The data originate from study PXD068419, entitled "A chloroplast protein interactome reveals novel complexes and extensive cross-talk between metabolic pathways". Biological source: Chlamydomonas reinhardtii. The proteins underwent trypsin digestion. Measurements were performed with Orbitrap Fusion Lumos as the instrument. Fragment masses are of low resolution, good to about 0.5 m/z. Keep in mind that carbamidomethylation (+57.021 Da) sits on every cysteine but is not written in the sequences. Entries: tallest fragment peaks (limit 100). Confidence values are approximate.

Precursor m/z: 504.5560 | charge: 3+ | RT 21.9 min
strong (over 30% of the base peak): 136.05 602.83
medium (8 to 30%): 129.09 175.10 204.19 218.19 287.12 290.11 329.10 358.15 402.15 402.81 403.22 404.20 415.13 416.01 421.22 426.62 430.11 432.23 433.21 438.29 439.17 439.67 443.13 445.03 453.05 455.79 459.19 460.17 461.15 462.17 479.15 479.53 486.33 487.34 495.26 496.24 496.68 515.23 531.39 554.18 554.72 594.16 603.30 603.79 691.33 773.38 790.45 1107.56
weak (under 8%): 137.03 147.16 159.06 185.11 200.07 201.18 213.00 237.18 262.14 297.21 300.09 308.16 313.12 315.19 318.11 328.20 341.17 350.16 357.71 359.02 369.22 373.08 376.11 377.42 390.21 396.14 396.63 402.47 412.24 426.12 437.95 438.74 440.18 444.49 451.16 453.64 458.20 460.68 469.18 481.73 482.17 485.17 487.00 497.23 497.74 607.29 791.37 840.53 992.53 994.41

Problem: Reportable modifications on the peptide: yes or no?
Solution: The answer is no.

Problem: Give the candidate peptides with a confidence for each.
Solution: GSYPDSDVCKNNR (secure)

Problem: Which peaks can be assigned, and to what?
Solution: 136.05 [Y immonium] | 602.83 [y10²⁺] | 691.33 [y5] | 790.45 [y6] | 1107.56 [y9] | 403.22 [y3] | 402.15 [b8-H2O²⁺ or y10³⁺] | 175.10 [y1] | 531.39 [y4] | 496.68 [y8²⁺] | 290.11 [b3-H2O] | 773.38 [y6-NH3] | 554.18 [y9²⁺] | 992.53 [y8] | 607.29 [b6] | 791.37 [y6 isotope] | 308.16 [b3]

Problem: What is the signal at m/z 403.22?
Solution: The peak at m/z 403.22 is the ion y3, which here means the last 3 residues (NNR), charge 1+.

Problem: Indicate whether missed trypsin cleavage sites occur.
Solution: 1; cleavage was missed after K10.

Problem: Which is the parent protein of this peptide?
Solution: Uncharacterized protein (CHLRE_07g321400v5, A0A2K3DJ22), residues 464 to 476.

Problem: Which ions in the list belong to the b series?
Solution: b3 and b6.